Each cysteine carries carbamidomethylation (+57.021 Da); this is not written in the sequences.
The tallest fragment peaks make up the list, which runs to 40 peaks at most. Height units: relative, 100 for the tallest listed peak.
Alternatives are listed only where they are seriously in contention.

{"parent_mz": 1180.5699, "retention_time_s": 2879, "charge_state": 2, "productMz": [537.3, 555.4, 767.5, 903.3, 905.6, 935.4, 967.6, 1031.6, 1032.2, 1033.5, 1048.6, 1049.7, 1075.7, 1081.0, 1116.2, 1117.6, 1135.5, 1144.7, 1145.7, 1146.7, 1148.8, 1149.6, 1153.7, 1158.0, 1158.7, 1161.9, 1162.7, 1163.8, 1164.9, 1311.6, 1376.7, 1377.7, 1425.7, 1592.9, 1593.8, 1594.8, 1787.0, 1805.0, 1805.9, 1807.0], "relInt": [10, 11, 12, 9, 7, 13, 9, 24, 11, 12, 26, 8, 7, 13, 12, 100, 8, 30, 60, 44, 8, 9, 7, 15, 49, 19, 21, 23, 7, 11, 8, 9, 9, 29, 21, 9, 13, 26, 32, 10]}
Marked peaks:
537.3,b5-H2O
555.4,b5
767.5,b7
903.3,y18++
935.4,y10
967.6,y19++
1031.6,y11-NH3 or y20++
1048.6,y11
1049.7,y11 iso1
1081.0,y21++
1145.7,y12-H2O
1146.7,y12-H2O iso1
1163.8,y12
1164.9,y12 iso1
1311.6,b12
1376.7,y14
1592.9,y16
1593.8,y16 iso1
1787.0,y18-H2O
1805.0,y18
1805.9,y18 iso1
Putative IDs:
- TPVKEPN[Deamidated]SENVDISSGGGVTGWK with an M+1 precursor (more likely than not)
- TPVKEPNSEN[Deamidated]VDISSGGGVTGWK with an M+1 precursor (less likely)
Protein match: Ras-related protein Rab-10 (Rab10, P61027); Residues: 174-196; Taxon: Mus musculus; Observed mass: 2359.125 Da (M+1 peak)

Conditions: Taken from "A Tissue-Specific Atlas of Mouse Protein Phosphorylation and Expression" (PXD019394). Source species: Mus musculus. The sample: run type: fraction series; material: brain; extract: whole proteome, in-gel tryptic digest; fraction: 11. The enzyme used for digestion was trypsin. These are CID spectra acquired on LTQ Orbitrap. Fragment masses are of low resolution, good to about 0.5 m/z.